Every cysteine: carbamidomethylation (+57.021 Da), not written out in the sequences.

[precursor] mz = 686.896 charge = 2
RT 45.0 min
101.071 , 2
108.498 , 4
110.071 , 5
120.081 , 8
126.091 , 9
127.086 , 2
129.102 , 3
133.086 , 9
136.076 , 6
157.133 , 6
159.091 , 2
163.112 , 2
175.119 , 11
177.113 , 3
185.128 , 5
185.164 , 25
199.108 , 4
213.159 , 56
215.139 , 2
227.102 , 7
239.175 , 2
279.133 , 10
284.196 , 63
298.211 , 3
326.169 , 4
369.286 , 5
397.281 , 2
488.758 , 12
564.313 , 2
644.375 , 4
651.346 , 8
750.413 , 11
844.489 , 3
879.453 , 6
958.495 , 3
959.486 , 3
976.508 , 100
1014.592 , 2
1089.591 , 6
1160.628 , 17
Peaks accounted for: 175.119 -> y1 | 564.313 -> y4 | 651.346 -> y5 | 750.413 -> y6 | 879.453 -> y7 | 976.508 -> y8 | 488.758 -> y8²⁺ | 1089.591 -> y9 | 1160.628 -> y10 | 213.159 -> b2 | 284.196 -> b3 | 397.281 -> b4 | 958.495 -> y8-H2O | 959.486 -> y8-NH3 | 185.164 -> a2 | 369.286 -> a4 | 157.133 -> int LA-CO | 185.128 -> int LA | 199.108 -> int PE-CO | 227.102 -> int PE | 298.211 -> int LAL | 326.169 -> int PEV | 120.081 -> imm. F
ID: VLALPEVSFLER
Probability: 0.99
Molecular formula: C64H105N15O18
Calculated mass: 1371.7762 Da
Cleavages seen: 8 of 11
Species: Streptomyces coelicolor
Precursor neutral mass: 1371.777 Da

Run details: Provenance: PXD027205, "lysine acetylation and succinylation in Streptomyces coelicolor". The material is from Streptomyces coelicolor. Experimental condition: strain: M145; material: mycelium cells; medium: TSB with 50 mM glucose; time: log phase, 2 days. Peptides were generated by digestion with trypsin. The measurements used Q Exactive HF-X as the mass spectrometer and HCD for fragmentation.